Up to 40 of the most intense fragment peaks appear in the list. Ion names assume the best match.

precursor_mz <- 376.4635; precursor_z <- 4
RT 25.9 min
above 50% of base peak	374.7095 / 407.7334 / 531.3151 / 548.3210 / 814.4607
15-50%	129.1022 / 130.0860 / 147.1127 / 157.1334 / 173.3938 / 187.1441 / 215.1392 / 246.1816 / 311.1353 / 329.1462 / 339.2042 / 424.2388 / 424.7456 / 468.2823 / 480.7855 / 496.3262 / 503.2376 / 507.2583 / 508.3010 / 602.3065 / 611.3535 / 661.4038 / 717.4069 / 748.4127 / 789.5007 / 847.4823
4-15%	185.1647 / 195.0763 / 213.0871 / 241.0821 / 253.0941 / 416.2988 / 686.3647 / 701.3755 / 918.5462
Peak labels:
  147.1127 y1+
  246.1816 y2+
  496.3262 y4+
  611.3535 y5+
  748.4127 y6+
  374.7095 y6++
  847.4823 y7+
  424.2388 y7++
  480.7855 y8++
  531.3151 y9++
  329.1462 b3+
  129.1022 y1-H2O+
  130.0860 y1-NH3+
  241.0821 b2-NH3+
  311.1353 b3-H2O+
  503.2376 internal HDHL
ID: QEALTLVHDHLVK
Confidence: almost certain, 99%
Competing matches: none
Molecular formula: C67H111N19O20
Stretches of unproven order: Q1-A3, H10-L11

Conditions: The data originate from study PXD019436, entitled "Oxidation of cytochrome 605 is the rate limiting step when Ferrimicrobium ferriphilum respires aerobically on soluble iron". Species sampled: Ferrimicrobium acidiphilum DSM 19497. The sample: run type: fraction series; strain: DSM 19497; material: cells; fraction: basic reverse phase fraction 10. Enzyme used for proteolysis: trypsin. For these measurements the instrument was Orbitrap Fusion and fragmentation was done by HCD.